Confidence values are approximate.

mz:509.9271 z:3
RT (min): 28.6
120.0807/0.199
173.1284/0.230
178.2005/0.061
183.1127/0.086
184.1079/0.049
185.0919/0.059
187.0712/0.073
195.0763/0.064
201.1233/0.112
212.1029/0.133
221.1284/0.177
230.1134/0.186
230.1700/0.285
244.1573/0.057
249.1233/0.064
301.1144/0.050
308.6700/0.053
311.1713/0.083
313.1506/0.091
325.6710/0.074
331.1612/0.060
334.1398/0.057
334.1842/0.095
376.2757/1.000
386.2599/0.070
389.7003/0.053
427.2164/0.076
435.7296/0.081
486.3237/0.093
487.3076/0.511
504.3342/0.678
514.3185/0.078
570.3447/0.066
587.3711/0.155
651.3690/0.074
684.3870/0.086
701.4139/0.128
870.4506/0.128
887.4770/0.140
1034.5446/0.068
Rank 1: VTQTFGENM(+15.99)QK(+229.16) - fair
Neutral mass: 1526.759 Da
Interpreted peaks:
120.0807/0.199 "imm F"
173.1284/0.230 "a2"
178.2005/0.061 "unknown"
183.1127/0.086 "b2-H2O"
184.1079/0.049 "unknown"
185.0919/0.059 "unknown"
187.0712/0.073 "int. GE"
195.0763/0.064 "unknown"
201.1233/0.112 "b2"
212.1029/0.133 "int. TQ-H2O"
221.1284/0.177 "int. TF-CO"
230.1134/0.186 "int. TQ"
230.1700/0.285 "intact tag"
244.1573/0.057 "y2-NH3++"
249.1233/0.064 "int. TF"
301.1144/0.050 "int. GEN"
308.6700/0.053 "unknown"
311.1713/0.083 "b3-H2O"
313.1506/0.091 "int. TQT-H2O"
325.6710/0.074 "unknown"
331.1612/0.060 "int. TQT"
334.1398/0.057 "int. FGE"
334.1842/0.095 "unknown"
376.2757/1.000 "y1"
386.2599/0.070 "unknown"
389.7003/0.053 "unknown"
427.2164/0.076 "unknown"
435.7296/0.081 "unknown"
486.3237/0.093 "y2-H2O"
487.3076/0.511 "y2-NH3"
504.3342/0.678 "y2"
514.3185/0.078 "unknown"
570.3447/0.066 "unknown"
587.3711/0.155 "y3-CH4SO"
651.3690/0.074 "y3"
684.3870/0.086 "unknown"
701.4139/0.128 "y4-CH4SO"
870.4506/0.128 "unknown"
887.4770/0.140 "y6-CH4SO"
1034.5446/0.068 "y7-CH4SO"

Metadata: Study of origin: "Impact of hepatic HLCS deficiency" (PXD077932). The sample analysed here came from Mus musculus. The sample: run type: fraction series; material: liver; genotype: Hlcs floxed; time: 24 h fasted; tmt mix: eGFP-injected control and iCre-injected Hlcs liver knockout; fraction: 24. The sample was digested using trypsin. Setup: Orbitrap Fusion Lumos, HCD.